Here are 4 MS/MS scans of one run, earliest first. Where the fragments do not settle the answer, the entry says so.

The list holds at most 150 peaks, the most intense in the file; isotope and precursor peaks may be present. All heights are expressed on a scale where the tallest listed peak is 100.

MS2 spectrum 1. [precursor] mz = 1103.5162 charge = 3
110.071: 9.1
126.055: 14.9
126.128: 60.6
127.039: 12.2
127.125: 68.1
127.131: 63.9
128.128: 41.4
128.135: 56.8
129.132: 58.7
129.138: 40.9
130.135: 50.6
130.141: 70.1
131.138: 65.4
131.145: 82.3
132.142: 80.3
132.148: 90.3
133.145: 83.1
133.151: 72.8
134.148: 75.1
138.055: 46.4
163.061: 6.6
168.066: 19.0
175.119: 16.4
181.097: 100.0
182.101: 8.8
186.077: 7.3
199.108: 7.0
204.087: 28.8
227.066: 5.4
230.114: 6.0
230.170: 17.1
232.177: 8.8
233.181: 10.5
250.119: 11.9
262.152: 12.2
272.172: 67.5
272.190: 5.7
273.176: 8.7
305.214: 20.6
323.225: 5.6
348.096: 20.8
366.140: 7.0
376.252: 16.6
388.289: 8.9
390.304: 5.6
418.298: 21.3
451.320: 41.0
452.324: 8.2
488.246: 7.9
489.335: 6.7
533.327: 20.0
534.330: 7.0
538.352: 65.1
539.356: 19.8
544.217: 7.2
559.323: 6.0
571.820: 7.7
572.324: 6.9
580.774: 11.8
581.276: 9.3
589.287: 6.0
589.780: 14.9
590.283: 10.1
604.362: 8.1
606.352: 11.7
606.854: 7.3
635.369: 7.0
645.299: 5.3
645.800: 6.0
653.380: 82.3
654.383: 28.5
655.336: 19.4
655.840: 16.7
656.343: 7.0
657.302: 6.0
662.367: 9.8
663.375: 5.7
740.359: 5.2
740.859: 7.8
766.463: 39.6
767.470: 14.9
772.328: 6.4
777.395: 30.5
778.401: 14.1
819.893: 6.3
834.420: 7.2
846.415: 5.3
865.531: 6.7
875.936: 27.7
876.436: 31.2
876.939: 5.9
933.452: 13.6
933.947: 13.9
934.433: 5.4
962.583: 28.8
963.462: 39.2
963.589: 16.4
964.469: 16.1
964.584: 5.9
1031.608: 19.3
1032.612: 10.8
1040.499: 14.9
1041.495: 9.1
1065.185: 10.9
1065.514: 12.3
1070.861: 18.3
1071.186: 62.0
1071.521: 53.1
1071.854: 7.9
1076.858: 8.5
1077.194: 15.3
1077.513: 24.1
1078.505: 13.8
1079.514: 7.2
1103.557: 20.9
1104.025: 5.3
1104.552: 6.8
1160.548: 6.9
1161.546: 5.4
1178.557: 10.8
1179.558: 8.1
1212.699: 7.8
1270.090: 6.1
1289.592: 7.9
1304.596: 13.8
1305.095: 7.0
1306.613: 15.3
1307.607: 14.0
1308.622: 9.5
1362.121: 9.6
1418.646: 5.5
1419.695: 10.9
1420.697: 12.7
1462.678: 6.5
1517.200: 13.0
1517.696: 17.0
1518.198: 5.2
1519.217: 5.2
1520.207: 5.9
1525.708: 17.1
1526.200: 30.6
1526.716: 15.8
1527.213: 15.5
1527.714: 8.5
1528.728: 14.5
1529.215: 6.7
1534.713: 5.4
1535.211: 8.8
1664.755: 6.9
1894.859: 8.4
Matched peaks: imm H (110.071), tag reporter (126.128), tag reporter (127.125), tag reporter (127.131), tag reporter (128.128), tag reporter (128.135), tag reporter (129.132), tag reporter (129.138), tag reporter (130.135), tag reporter (130.141), tag reporter (131.138), tag reporter (131.145), tag reporter (132.142), tag reporter (132.148), tag reporter (133.145), tag reporter (133.151), tag reporter (134.148), y1 (175.119), y2 (262.152), cleaved tag (305.214), b1 (376.252), y4 (488.246), b2 (489.335), b3 (604.362), y13^2 (740.359), y13^2 M+1 (740.859), y16^2 (875.936), y16^2 M+1 (876.436), y16^2 M+2 (876.939), y17^2 (933.452), y17^2 M+1 (933.947), y9 (1040.499), y9 M+1 (1041.495), precursor-H3PO4^3 (1070.861), precursor-H3PO4^3 M+1 (1071.186), precursor-H3PO4^3 M+2 (1071.521), precursor-H3PO4^3 M+3 (1071.854), y21-NH3^2 (1160.548), y13-NH3 (1462.678)
Peptide: [TMTpro]-ALDS[Phospho]NSLENDDLSAPGREPGHFNPESR
Est. probability: 80%
Could also be: [TMTpro]-ALDSNS[Phospho]LENDDLSAPGREPGHFNPESR [10%]
From protein: Leucine-rich repeat flightless-interacting protein 1 (LRRFIP1, Q32MZ4); Protein positions: 763-789; Organism: Homo sapiens

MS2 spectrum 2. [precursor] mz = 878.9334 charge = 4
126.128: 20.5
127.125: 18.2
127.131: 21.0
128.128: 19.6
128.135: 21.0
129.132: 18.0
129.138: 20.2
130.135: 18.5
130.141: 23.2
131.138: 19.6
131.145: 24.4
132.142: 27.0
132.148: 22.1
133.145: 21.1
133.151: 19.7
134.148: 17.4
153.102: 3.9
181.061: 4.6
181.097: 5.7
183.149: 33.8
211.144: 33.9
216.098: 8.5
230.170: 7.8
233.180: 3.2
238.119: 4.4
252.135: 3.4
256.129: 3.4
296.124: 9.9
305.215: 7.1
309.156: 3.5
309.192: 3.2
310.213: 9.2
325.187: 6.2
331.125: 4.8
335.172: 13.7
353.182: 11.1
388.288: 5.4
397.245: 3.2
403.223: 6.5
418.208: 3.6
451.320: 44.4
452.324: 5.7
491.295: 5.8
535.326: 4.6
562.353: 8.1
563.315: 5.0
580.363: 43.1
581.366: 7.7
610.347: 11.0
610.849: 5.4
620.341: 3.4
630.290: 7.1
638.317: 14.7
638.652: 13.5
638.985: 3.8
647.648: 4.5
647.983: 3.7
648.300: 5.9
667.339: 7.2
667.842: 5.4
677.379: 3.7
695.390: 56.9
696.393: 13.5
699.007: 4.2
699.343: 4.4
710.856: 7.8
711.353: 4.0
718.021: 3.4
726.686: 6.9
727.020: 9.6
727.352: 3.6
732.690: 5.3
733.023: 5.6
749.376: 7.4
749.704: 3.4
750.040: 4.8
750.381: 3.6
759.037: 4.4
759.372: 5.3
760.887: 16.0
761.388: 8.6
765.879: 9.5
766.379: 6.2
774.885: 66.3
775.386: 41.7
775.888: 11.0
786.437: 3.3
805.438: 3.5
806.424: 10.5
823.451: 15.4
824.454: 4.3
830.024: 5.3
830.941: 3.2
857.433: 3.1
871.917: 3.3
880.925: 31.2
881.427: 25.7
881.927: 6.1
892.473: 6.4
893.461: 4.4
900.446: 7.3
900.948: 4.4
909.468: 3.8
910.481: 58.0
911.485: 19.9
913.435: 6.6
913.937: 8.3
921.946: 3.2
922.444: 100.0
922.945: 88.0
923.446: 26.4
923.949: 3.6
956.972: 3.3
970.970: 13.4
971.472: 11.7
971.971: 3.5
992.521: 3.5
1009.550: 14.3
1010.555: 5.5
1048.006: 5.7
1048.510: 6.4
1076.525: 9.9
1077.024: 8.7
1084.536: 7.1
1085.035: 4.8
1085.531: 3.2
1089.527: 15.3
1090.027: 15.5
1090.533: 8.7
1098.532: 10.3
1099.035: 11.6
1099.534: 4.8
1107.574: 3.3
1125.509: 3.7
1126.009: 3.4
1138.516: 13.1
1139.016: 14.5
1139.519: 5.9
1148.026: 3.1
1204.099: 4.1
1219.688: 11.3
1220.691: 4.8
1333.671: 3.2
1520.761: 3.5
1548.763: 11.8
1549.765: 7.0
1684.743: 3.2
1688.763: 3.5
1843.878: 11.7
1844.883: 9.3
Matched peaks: tag reporter (126.128), tag reporter (127.125), tag reporter (127.131), tag reporter (128.128), tag reporter (128.135), tag reporter (129.132), tag reporter (129.138), tag reporter (130.135), tag reporter (130.141), tag reporter (131.138), tag reporter (131.145), tag reporter (132.142), tag reporter (132.148), tag reporter (133.145), tag reporter (133.151), tag reporter (134.148), int PL-CO (183.149), int PL (211.144), int SQ (216.098), int PGT-H2O (238.119), int PPG (252.135), int PGT (256.129), cleaved tag (305.215), int PLV (310.213), int SQD (331.125), int PPGT (353.182), int PLVS (397.245), y4-H2O^2 (403.223), y1 (451.320), y1 M+1 (452.324), b1 (491.295), y2-H2O (562.353), int PPGTPL (563.315), y2 (580.363), y2 M+1 (581.366), y8^2 (610.347), y8^2 M+1 (610.849), b2 (620.341), b8^2 (667.339), b8^2 M+1 (667.842), y3-H2O (677.379), y3 (695.390), y3 M+1 (696.393), b9^2 (710.856), b9^2 M+1 (711.353), b3 (749.376), b3 M+1 (750.381), b10-H2O^2 (765.879), b10-H2O^2 M+1 (766.379), b10^2 (774.885), b10^2 M+1 (775.386), b10^2 M+2 (775.888), y12^2 (786.437), y4-H2O (805.438), y4-NH3 (806.424), y4 (823.451), y4 M+1 (824.454), b12-H2O^2 (871.917), b12^2 (880.925), b12^2 M+1 (881.427), b12^2 M+2 (881.927), y5-H2O (892.473), y5-NH3 (893.461), y5 (910.481), y5 M+1 (911.485), b13-H3PO4^2 (922.444), b13-H3PO4^2 M+1 (922.945), b13-H3PO4^2 M+2 (923.446), b13-H3PO4^2 M+3 (923.949), b14-H3PO4^2 (970.970), b14-H3PO4^2 M+1 (971.472), b14-H3PO4^2 M+2 (971.971), y6-NH3 (992.521), y6 (1009.550), y6 M+1 (1010.555), b16-H3PO4^2 (1048.006), b16-H3PO4^2 M+1 (1048.510), b17-H3PO4^2 (1098.532), b17-H3PO4^2 M+1 (1099.035), b17-H3PO4^2 M+2 (1099.534), b6 (1107.574), b17-H2O^2 (1138.516), b17-H2O^2 M+1 (1139.016), b17-H2O^2 M+2 (1139.519), y8 (1219.688), y8 M+1 (1220.691), b8 (1333.671), a10 (1520.761), b10 (1548.763), b10 M+1 (1549.765), b13-H3PO4 (1843.878), b13-H3PO4 M+1 (1844.883)
Peptide: [TMTpro]-WEETRTPESQPDT[Phospho]PPGTPLVSQDEK[TMTpro]
Est. probability: 99%
Could also be: none
PTMs: a TMTpro tag on the N-terminus, phosphorylation on T13 and a TMTpro tag on K25; Error: +1.1 ppm; Cleavages seen: 16 of 24; From protein: Bifunctional polynucleotide phosphatase/kinase (PNKP, Q96T60); Protein positions: 106-130; Organism: Homo sapiens; Order not fixed by the main ion series: T4-T6, P7-E8, P11-D12, P14-T17, P18-L19

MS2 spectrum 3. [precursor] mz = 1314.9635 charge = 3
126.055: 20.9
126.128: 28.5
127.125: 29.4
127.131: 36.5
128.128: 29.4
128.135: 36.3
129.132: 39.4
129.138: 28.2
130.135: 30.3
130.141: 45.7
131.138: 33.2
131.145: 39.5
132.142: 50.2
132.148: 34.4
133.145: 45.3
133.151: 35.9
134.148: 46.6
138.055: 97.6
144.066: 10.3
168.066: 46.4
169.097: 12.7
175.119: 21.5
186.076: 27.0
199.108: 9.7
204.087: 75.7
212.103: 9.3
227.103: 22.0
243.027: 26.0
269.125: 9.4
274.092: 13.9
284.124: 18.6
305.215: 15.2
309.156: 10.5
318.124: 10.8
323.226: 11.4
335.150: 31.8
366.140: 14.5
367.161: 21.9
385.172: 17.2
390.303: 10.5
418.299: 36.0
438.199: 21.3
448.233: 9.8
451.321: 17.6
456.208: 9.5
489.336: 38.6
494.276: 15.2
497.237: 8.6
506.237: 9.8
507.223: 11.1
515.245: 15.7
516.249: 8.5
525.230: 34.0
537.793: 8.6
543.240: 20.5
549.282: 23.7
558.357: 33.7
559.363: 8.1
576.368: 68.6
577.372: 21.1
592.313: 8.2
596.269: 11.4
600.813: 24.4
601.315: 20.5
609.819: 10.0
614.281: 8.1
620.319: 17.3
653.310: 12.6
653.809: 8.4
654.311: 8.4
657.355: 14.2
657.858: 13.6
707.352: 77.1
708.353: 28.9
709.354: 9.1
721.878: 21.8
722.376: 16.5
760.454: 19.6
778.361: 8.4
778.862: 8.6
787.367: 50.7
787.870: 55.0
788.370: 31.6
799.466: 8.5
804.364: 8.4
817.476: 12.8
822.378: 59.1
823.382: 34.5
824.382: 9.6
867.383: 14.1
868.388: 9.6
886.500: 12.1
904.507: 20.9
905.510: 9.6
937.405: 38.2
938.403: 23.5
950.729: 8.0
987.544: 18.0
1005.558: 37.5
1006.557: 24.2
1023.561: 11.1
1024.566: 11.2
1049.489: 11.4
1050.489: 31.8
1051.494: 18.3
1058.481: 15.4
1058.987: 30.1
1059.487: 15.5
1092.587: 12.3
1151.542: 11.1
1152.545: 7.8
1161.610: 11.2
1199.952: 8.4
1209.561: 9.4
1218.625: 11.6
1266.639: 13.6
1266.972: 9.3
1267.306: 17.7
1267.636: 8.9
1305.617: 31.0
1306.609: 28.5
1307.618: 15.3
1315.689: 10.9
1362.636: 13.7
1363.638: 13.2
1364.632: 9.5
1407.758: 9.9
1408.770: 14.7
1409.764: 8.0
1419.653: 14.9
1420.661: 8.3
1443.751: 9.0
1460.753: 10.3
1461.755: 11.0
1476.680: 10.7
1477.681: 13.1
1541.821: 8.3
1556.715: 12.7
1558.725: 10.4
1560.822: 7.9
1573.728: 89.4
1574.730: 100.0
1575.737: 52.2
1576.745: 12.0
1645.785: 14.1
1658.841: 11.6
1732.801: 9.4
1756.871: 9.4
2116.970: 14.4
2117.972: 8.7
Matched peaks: tag reporter (126.128), tag reporter (127.125), tag reporter (127.131), tag reporter (128.128), tag reporter (128.135), tag reporter (129.132), tag reporter (129.138), tag reporter (130.135), tag reporter (130.141), tag reporter (131.138), tag reporter (131.145), tag reporter (132.142), tag reporter (132.148), tag reporter (133.145), tag reporter (133.151), tag reporter (134.148), int AP (169.097), y1 (175.119), int PE-CO (199.108), int PGG (212.103), int PE (227.103), int PGGG (269.125), int PEG (284.124), cleaved tag (305.215), y2-NH3 (318.124), y2 (335.150), int PEGT (385.172), a1 (390.303), b1 (418.299), y3 (448.233), b2 (489.336), int PEGTSA (543.240), y4 (549.282), b3-H2O (558.357), b3-H2O M+1 (559.363), b3 (576.368), b3 M+1 (577.372), y11-NH3^2 (596.269), y5 (620.319), y12^2 (653.310), y12^2 M+1 (653.809), y12^2 M+2 (654.311), y6 (707.352), y6 M+1 (708.353), y6 M+2 (709.354), b5 (760.454), y16-H2O^2 (778.361), y16-H2O^2 M+1 (778.862), y16^2 (787.367), y16^2 M+1 (787.870), y16^2 M+2 (788.370), b6-H2O (799.466), y7-H2O (804.364), b6 (817.476), y7 (822.378), y7 M+1 (823.382), y7 M+2 (824.382), b7-H2O (886.500), b7 (904.507), b7 M+1 (905.510), y8 (937.405), y8 M+1 (938.403), b8-H2O (987.544), b8 (1005.558), b8 M+1 (1006.557), y22-H2O^2 (1049.489), y9 (1050.489), y9 M+1 (1051.494), y22^2 (1058.481), y22^2 M+1 (1058.987), y22^2 M+2 (1059.487), b9 (1092.587), y10 (1151.542), y10 M+1 (1152.545), b10-H3PO4 (1161.610), b11-H3PO4 (1218.625), y12 (1305.617), y12 M+1 (1306.609), y12 M+2 (1307.618), y13 (1362.636), y13 M+1 (1363.638), y13 M+2 (1364.632), y14 (1419.653), y14 M+1 (1420.661), b13-H3PO4 (1460.753), b13-H3PO4 M+1 (1461.755), y15 (1476.680), y15 M+1 (1477.681), y16-NH3 (1556.715), b13 (1558.725), y16 (1573.728), y16 M+1 (1574.730), y16 M+2 (1575.737), y16 M+3 (1576.745), b15 (1756.871)
Peptide: [TMTpro]-LASPSGSTSS[Phospho]GLEVVAPEGTSAPGGGPGTLDDSATIC[Carbamidomethyl]R
Est. probability: 80%
Could also be: [TMTpro]-LASPSGSTS[Phospho]SGLEVVAPEGTSAPGGGPGTLDDSATIC[Carbamidomethyl]R [15%]
From protein: Transcription intermediary factor 1-beta (TRIM28, Q13263); Protein positions: 592-629; Organism: Homo sapiens

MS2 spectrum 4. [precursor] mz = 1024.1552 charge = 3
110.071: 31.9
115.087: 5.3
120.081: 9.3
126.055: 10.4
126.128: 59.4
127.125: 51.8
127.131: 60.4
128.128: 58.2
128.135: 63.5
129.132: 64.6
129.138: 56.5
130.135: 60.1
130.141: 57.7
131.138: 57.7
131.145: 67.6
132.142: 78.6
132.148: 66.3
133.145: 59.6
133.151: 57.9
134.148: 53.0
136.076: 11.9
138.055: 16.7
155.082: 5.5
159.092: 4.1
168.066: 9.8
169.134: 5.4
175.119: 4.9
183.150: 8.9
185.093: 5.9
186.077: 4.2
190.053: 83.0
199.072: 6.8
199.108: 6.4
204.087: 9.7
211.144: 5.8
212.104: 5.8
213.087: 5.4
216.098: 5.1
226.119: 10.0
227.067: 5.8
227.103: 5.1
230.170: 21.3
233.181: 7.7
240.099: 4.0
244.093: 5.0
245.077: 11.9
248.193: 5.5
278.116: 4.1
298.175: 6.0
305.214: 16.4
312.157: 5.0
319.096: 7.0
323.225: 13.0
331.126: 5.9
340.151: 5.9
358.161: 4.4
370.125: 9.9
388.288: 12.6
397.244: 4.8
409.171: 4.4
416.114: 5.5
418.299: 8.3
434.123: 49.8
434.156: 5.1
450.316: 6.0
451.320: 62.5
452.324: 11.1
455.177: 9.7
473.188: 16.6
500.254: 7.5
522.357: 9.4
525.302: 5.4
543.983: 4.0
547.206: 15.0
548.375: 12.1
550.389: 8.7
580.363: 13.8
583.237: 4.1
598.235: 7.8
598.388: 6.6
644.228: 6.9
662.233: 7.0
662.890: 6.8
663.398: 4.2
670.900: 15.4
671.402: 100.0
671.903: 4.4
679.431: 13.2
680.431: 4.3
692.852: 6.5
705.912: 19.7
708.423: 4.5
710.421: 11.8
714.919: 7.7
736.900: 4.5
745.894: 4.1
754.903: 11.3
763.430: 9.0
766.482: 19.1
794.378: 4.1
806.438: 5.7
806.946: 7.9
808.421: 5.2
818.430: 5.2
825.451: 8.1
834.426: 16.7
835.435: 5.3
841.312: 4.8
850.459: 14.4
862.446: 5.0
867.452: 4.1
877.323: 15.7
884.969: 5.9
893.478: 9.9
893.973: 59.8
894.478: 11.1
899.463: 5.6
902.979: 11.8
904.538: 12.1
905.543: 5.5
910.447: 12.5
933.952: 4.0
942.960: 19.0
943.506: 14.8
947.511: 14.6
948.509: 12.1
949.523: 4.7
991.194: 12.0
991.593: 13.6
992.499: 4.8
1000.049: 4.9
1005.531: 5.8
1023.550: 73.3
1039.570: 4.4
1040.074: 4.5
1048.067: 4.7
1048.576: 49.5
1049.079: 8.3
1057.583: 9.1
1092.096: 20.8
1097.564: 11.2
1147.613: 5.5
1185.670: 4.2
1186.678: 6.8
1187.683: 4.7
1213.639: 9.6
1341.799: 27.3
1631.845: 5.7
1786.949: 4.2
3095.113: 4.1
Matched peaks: imm F (120.081), tag reporter (126.128), tag reporter (127.125), tag reporter (127.131), tag reporter (128.128), tag reporter (128.135), tag reporter (129.132), tag reporter (129.138), tag reporter (130.135), tag reporter (130.141), tag reporter (131.138), tag reporter (131.145), tag reporter (132.142), tag reporter (132.148), tag reporter (133.145), tag reporter (133.151), tag reporter (134.148), int PL-CO (183.150), int SP (185.093), b1 (190.053), int PL (211.144), int QS (216.098), int PQ (226.119), int ED-H2O (227.067), int DQ (244.093), int ED (245.077), int SPL (298.175), cleaved tag (305.214), b2 (319.096), int DQS (331.126), int EDL-H2O (340.151), int EDL (358.161), b3-CH4SO (370.125), int SPLV (397.244), b3-H2O (416.114), b3 (434.123), y1 (451.320), y1 M+1 (452.324), int EDLD (473.188), b4 (547.206), b5-CH4SO (598.235), y2 (598.388), b5-H2O (644.228), b5 (662.233), y9-NH3^2 (662.890), y9^2 (671.402), y9^2 M+1 (671.903), y10-H3PO4^2 (705.912), y10-H2O^2 (745.894), y10^2 (754.903), y11-H3PO4^2 (763.430), y4 (766.482), y12-H3PO4^2 (806.946), y13-H3PO4^2 (850.459), b7 (877.323), y14-H3PO4^2 (893.973), y14-H3PO4^2 M+1 (894.478), y14-H2O^2 (933.952), y14^2 (942.960), y15-H3PO4^2 (943.506), y6 (991.593), y15^2 (992.499), y16-H3PO4^2 (1000.049), y17-H3PO4^2 (1048.576), y17-H3PO4^2 M+1 (1049.079), y18-H3PO4^2 (1092.096), y17^2 (1097.564), y20-H3PO4^2 (1213.639), y9 (1341.799), y14-H3PO4 (1786.949)
Peptide: [Acetyl]-M[Oxidation]EDLDQSPLVSSSDS[Phospho]PPRPQPAFK[TMTpro]
Est. probability: 98%
Could also be: none
PTMs: acetylation on the N-terminus, oxidation on M1, phosphorylation on S15 and a TMTpro tag on K24; Error: +3.6 ppm; Cleavages seen: 14 of 23; From protein: Reticulon-4 (RTN4, Q9NQC3); Protein positions: 1-24; Organism: Homo sapiens; Order not fixed by the main ion series: Q6-S7, P8-L9, S11-D14, P16-R18, P19-Q20, P21-A22

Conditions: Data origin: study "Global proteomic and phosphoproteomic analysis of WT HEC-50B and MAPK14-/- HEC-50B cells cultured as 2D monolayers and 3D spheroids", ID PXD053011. Organism of origin: Homo sapiens. Recorded for this sample: strain: HEC-50B; material: cells; time: 12 days culture; extract: phosphopeptides (Fe-NTA enrichment); mixed conditions: wild type and MAPK14 knockout, 2D monolayer and 3D spheroid; fraction: 3. Digestion: trypsin. Which instrument and fragmentation? Orbitrap Exploris 480 and HCD.